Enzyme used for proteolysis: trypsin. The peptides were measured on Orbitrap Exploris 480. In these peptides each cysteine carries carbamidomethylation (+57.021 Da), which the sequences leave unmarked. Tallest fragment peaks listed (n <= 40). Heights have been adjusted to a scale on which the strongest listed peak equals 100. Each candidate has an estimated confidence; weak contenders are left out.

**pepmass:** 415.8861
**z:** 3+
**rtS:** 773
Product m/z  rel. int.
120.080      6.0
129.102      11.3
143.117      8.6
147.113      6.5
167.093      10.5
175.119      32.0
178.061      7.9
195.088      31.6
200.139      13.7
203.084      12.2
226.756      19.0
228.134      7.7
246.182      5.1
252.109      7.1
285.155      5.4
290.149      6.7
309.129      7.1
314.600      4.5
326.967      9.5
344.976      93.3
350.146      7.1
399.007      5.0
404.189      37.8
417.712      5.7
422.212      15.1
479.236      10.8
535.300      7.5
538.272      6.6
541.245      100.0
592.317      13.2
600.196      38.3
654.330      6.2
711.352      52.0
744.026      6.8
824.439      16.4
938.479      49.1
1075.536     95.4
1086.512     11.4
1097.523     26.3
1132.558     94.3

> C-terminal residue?
R, that is, arginine.

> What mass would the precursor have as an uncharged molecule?
M = (m/z − 1.00728) × 3 = 1244.636 Da.

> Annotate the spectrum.
y1 at 175.12 | y2 at 290.15 | y3 at 404.19 | y4 at 541.25 | y5 at 654.33 | y6 at 711.35 | y7 at 824.44 | y8 at 938.48 | y9 at 1075.54 | y9^2 at 538.27 | y10 at 1132.56 | b4 at 422.21 | b5 at 535.30 | b6 at 592.32 | a2 at 143.12 | GH-CO internal at 167.09 | GH internal at 195.09 | NL-CO internal at 200.14 | NL internal at 228.13 | HN internal at 252.11 | NLG internal at 285.16 | GHN internal at 309.13

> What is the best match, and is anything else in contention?
LGHNLGIHNDR
Confidence: high
Alternative assignments: none

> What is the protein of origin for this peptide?
BATXSVMPII8 (A0A1L8D698, Bothrops atrox), residues 332 to 342 (not unique: other genes encoding it, 2).

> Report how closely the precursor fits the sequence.
m/z (calc) = 415.8864; error = -0.8 ppm.

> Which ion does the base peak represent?
The ion y4 gives the peak at m/z 541.245; it corresponds to the last 4 residues (HNDR), charge 1+.